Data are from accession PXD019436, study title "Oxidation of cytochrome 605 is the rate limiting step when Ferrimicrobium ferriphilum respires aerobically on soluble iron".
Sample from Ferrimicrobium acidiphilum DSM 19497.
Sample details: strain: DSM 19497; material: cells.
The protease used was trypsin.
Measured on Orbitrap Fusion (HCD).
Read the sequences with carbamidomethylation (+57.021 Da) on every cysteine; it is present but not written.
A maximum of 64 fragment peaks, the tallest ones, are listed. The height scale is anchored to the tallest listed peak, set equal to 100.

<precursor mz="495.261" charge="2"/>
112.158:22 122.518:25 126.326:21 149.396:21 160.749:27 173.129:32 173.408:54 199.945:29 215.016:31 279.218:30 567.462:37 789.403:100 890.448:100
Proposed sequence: VTDEPTVTK
Estimated confidence: 90%
Mods: none
Matched intensity: 44%
Cleavages seen: 2 of 8
Protein match: DUF8094 domain-containing protein (FEAC_28360, A0A0D8FQL1)
Residues: 177-185
Precursor neutral mass: 988.507 Da
Residues the ladder does not order: D3-K9
Peak annotations: [(789.40, "y7+"), (890.45, "y8+"), (173.13, "a2+")]